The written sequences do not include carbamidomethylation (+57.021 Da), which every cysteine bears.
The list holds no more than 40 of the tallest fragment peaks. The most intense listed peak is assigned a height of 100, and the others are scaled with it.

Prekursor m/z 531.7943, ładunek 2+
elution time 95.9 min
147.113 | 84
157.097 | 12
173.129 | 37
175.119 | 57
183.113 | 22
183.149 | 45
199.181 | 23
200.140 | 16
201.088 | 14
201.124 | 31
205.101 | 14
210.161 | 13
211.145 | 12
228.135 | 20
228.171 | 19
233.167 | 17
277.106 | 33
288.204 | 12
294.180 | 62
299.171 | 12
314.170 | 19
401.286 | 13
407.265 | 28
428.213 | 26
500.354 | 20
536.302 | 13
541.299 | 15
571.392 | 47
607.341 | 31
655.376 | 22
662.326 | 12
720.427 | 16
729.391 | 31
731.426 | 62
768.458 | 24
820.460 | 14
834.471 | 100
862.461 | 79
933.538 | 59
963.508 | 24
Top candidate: VTMCAVLLR [99%]
Mods: only the fixed ones
Precursor mass error: +1.4 ppm
Bond coverage: 8 of 8
Order not fixed by the main ion series: none
Peak annotations: a(2) 173.129 | y(1) 175.119 | b(2)-H2O 183.113 | b(2) 201.124 | y(2) 288.204 | y(3) 401.286 | y(4) 500.354 | y(5) 571.392 | y(6) 731.426 | y(7) 862.461 | y(8) 963.508
Apparently also in the isolation window: KVNLAELFK, 2+, precursor 531.32. Ions: y(1) 147.113 | b(2) 228.171 | y(2) 294.180 | y(3) 407.265 | y(5) 607.341 | b(6) 655.376 | y(6) 720.427 | b(7) 768.458 | y(7) 834.471 | y(8) 933.538

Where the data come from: The specimen is from Rattus norvegicus. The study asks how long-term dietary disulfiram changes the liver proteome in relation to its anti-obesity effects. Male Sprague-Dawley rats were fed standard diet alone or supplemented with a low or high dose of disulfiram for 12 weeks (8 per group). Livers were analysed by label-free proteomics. The proteins underwent trypsin digestion. Precursors were fragmented using HCD; instrument: Q Exactive.